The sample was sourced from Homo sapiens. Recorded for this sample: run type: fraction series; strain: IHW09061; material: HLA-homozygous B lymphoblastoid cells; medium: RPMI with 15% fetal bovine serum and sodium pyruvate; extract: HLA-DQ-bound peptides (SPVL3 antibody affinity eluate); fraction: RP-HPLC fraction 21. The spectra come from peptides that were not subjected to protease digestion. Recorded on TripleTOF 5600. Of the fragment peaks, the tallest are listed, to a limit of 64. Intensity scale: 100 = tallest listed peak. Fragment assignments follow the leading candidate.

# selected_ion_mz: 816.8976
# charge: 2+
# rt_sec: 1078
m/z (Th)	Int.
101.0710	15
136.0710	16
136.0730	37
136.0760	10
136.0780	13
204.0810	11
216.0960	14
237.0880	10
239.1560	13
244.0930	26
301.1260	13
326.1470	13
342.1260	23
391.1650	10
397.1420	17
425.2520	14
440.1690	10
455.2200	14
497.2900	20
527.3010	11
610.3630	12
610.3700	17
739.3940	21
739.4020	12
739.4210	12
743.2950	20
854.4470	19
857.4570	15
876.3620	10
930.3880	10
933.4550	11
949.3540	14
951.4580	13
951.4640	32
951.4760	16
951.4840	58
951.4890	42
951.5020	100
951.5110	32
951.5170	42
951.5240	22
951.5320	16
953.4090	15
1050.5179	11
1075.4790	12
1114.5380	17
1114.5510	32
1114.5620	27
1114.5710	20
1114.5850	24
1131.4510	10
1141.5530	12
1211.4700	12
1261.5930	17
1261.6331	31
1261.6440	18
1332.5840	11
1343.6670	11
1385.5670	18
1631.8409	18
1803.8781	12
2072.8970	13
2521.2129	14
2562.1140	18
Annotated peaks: 497.29 y4; 610.37 y5; 739.40 y6; 854.45 y7; 951.49 y8; 1114.55 y9; 1261.63 y10; 244.09 b3; 301.13 b4; 933.46 y8-H2O; 876.36 b9-H2O; 101.07 a2; 216.10 a3; 342.13 int. PDE; 391.17 int. DGAF; 455.22 int. PDEI; 527.30 int. EIQR; 136.08 imm Y
Best candidate: GADGAFYPDEIQRPP, 99%
Modifications: none
Theoretical neutral mass: 1631.7580 Da
Error: +13.9 ppm
Share of listed intensity explained: 27%
Bond coverage: 9 of 14
From protein: Tax1-binding protein 1 (TAX1BP1, Q86VP1)
Position in protein: 647-661
Measured neutral mass: 1631.781 Da
Order not shown by the fragments: G1-D3, Q12-P15